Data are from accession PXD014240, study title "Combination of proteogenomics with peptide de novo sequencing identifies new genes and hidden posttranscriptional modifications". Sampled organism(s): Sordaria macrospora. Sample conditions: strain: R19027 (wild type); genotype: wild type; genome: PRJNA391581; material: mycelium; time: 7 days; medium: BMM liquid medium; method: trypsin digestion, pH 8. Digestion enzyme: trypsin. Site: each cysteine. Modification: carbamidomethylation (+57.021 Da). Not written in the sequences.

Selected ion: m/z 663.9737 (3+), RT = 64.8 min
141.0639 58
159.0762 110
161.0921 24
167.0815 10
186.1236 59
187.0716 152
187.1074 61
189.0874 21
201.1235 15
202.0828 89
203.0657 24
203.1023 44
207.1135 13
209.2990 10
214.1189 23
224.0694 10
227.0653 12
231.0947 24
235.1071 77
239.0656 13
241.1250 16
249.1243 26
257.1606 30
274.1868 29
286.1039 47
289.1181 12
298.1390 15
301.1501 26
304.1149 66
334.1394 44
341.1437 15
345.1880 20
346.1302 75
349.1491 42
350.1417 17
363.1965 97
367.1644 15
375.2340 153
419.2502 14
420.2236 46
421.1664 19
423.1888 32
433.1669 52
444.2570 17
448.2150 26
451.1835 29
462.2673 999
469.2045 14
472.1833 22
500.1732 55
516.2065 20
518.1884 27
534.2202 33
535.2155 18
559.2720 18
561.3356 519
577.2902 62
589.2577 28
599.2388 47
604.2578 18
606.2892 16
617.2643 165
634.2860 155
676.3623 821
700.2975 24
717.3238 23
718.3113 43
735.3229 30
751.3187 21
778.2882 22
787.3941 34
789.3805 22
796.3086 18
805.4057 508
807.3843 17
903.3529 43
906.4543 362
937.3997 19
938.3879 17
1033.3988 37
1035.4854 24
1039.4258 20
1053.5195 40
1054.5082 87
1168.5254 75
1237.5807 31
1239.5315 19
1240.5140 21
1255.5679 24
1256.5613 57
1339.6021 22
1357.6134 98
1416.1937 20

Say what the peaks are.
274.1868 [y2], 375.2340 [y3], 462.2673 [y4], 561.3356 [y5], 676.3623 [y6], 805.4057 [y7], 906.4543 [y8], 1053.5195 [y9], 1255.5679 [y11], 187.0716 [b2], 334.1394 [b3], 421.1664 [b4], 535.2155 [b5], 634.2860 [b6], 735.3229 [b7], 937.3997 [b9], 257.1606 [y2-NH3], 444.2570 [y4-H2O], 787.3941 [y7-H2O], 1237.5807 [y11-H2O], 1339.6021 [y12-NH3], 518.1884 [b5-NH3], 617.2643 [b6-NH3], 717.3238 [b7-H2O], 718.3113 [b7-NH3], 159.0762 [a2], 606.2892 [a6], 161.0921 [int(TS-CO)], 186.1236 [int(NV-CO)], 187.1074 [int(VS)], 189.0874 [int(TS)], 201.1235 [int(VT)], 202.0828 [int(SN)], 203.0657 [int(SD)], 207.1135 [int(FS-CO)], 214.1189 [int(NV)], 235.1071 [int(FS)], 249.1243 [int(FT)], 286.1039 [int(TSD-H2O)], 301.1501 [int(SNV)], 304.1149 [int(TSD)], 345.1880 [int(STR)], 349.1491 [int(FSN)], 451.1835 [int(TSDF)]

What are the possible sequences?
GEFSNVTSDFTEDVSTRV
Match probability: 0.99
Other contenders: none